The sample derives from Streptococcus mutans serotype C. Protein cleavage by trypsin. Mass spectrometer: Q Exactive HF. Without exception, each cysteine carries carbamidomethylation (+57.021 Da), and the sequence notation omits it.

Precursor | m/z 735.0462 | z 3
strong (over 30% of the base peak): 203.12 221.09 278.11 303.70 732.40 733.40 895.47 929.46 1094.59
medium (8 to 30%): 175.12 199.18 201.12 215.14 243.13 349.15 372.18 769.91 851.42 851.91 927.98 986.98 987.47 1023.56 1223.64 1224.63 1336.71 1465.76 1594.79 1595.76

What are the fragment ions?
| m/z | ion |
|---|---|
| 175.12 | y1 |
| 215.14 | internal-LE-CO |
| 221.09 | b2 |
| 243.13 | internal-LE |
| 278.11 | b3 |
| 349.15 | b4 |
| 732.40 | y6 |
| 733.40 | y12++ |
| 895.47 | y7 |
| 927.98 | y15++ |
| 1023.56 | y8 |
| 1094.59 | y9 |
| 1223.64 | y10 |
| 1224.63 | y10 iso1 |
| 1336.71 | y11 |
| 1465.76 | y12 |
| 1594.79 | y13 |

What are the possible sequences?
1) YGGAFLEELQ(deam)AKYPELFAR (probable)

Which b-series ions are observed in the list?
b2, b3 and b4.

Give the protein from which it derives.
Glucosyltransferase-I (gtfB, P08987), residues 981 to 999 (other genes whose proteins hold it: 1).

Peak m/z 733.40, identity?
The ion y12++ accounts for m/z 733.40: the last 12 residues (ELQAKYPELFAR), charge 2+.